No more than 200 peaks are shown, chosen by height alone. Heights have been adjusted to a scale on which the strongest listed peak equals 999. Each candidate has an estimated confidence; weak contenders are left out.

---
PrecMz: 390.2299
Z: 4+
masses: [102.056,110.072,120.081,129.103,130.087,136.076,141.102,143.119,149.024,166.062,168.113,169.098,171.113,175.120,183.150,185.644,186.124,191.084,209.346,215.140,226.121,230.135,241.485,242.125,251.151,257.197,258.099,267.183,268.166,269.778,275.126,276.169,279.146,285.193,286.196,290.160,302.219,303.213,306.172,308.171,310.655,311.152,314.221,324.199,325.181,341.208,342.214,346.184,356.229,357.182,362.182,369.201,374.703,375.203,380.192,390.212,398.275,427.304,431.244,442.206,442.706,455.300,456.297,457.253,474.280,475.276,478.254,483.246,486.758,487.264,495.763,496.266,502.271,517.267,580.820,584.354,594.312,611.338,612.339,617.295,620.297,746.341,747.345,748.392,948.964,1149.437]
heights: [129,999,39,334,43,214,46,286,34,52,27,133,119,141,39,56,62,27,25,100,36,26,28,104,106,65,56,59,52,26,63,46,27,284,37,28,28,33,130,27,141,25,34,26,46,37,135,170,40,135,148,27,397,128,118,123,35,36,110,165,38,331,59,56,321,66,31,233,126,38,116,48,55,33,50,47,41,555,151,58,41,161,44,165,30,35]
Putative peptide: KGVIGLEIHHGNRK (confidence 99%)
Mods: none
Chemical formula: C68H116N24O18
Precursor mass error: +0.4 ppm
Intensity explained: 65%
Bonds covered: 10 of 13
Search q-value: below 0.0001
From protein: 60S ribosomal protein L9 (NCU02744, Q7SGA6)
Protein's organism: Neurospora crassa
Neutral mass: 1556.890 Da
Residues whose order the peaks leave open: K1-G2, G11-N12, R13-K14
Ion assignments: 303.213 (y2), 474.280 (y4), 611.338 (y5), 306.172 (y5^2), 748.392 (y6), 374.703 (y6^2), 431.244 (y7^2), 495.763 (y8^2), 580.820 (y10^2), 186.124 (b2), 285.193 (b3), 398.275 (b4), 455.300 (b5), 129.103 (y1-H2O), 130.087 (y1-NH3), 457.253 (y4-NH3), 594.312 (y5-NH3), 486.758 (y8-H2O^2), 168.113 (b2-H2O), 169.098 (b2-NH3), 267.183 (b3-H2O), 268.166 (b3-NH3), 257.197 (a3), 427.304 (a5), 143.119 (int IG-CO), 171.113 (int IG), 251.151 (int IH), 275.126 (int HH), 362.182 (int EIH-H2O), 380.192 (int EIH), 102.056 (imm. E), 110.072 (imm. H), 286.196 (b3 iso1), 375.203 (y6^2 iso1), 487.264 (y8-H2O^2 iso1), 496.266 (y8^2 iso1), 612.339 (y5 iso1)

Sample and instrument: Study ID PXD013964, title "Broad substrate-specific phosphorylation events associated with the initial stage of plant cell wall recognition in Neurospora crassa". The sample comes from Neurospora crassa. Recorded for this sample: strain: FGSC 2489; genotype: wild type; medium: Vogel's salts, pre-grown on 2% sucrose; treatment: cellobiose; dose: 0.5%; time: 2 minute. The proteins had been digested by trypsin. MS used: Q Exactive.